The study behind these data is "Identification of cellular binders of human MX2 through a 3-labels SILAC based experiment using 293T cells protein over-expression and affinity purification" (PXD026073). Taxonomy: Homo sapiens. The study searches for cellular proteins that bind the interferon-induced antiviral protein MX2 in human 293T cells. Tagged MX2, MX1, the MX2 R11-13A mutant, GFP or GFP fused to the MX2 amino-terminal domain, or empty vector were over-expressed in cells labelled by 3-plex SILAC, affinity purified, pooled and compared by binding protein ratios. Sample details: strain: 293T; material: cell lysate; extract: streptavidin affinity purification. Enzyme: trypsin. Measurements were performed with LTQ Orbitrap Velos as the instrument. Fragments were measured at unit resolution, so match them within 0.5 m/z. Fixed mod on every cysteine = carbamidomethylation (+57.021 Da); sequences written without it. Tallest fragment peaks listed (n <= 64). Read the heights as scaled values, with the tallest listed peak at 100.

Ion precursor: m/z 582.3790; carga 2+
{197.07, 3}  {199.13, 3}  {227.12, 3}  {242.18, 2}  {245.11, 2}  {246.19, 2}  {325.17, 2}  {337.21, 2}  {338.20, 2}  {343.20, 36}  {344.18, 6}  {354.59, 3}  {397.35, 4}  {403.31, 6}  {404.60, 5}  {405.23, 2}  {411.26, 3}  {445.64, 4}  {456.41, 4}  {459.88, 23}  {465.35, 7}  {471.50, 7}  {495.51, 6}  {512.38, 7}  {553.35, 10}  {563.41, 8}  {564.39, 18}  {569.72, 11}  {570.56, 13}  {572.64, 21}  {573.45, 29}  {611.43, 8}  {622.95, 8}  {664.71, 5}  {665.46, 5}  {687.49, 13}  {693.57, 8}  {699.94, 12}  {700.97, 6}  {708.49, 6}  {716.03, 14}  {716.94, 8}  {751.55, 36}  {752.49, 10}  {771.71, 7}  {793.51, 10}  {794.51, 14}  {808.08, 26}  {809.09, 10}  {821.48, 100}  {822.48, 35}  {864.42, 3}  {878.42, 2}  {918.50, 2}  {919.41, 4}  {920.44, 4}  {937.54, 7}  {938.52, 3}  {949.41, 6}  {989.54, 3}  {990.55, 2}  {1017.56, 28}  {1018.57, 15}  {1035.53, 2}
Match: LLERVPIPVK
Probability correct: 0.99
Monoisotopic mass: 1162.7438 Da; Matched intensity: 50%; Bond coverage: 7 of 9; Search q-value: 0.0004; From protein: U5 small nuclear ribonucleoprotein 200 kDa helicase (SNRNP200, O75643); Position in protein: 1040-1049; Protein's organism: Homo sapiens; Measured neutral mass: 1162.743 Da; Residues the ladder does not order: E3-R4
Fragment assignments: 246.19 = y2; 343.20 = y3; 456.41 = y4; 553.35 = y5; 937.54 = y8; 227.12 = b2; 512.38 = b4; 611.43 = b5; 708.49 = b6; 821.48 = b7; 918.50 = b8; 459.88 = b8^2; 1017.56 = b9; 325.17 = y3-18; 920.44 = y8-17; 199.13 = a2; 793.51 = a7; 573.45 = precursor-18^2; 822.48 = b7 isotope; 938.52 = y8 isotope; 1018.57 = b9 isotope